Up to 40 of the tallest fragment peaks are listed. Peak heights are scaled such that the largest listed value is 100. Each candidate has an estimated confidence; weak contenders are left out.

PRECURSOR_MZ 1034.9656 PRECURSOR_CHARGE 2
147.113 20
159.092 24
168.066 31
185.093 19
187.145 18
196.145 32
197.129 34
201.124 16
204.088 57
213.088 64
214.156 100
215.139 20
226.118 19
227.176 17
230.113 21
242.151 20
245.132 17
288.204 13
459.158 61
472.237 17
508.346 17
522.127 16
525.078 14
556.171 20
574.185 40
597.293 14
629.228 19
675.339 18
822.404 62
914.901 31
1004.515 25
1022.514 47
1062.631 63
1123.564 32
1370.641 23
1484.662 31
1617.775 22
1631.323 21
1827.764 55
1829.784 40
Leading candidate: QIPDMDDMTSIFGEQVDK (confidence 0.90)
Modifications: none | Precursor error: +1.8 ppm | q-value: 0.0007 | Order not shown by the fragments: Q1-I2, P3-M5, D6-M8, S10-I11, G13-D17
Marked peaks: 147.113 [y_1] | 214.156 [a_2] | 242.151 [b_2] | 459.158 [PDMD internal] | 472.237 [y_4-NH3] | 574.185 [PDMDD internal] | 675.339 [y_6] | 822.404 [y_7] | 1004.515 [y_9-H2O] | 1022.514 [y_9] | 1123.564 [y_10] | 1484.662 [y_13] | 1827.764 [y_16]

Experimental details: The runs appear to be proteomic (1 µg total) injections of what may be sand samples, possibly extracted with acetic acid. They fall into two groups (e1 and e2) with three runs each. Digestion: trypsin. MS2 fragmentation method: HCD.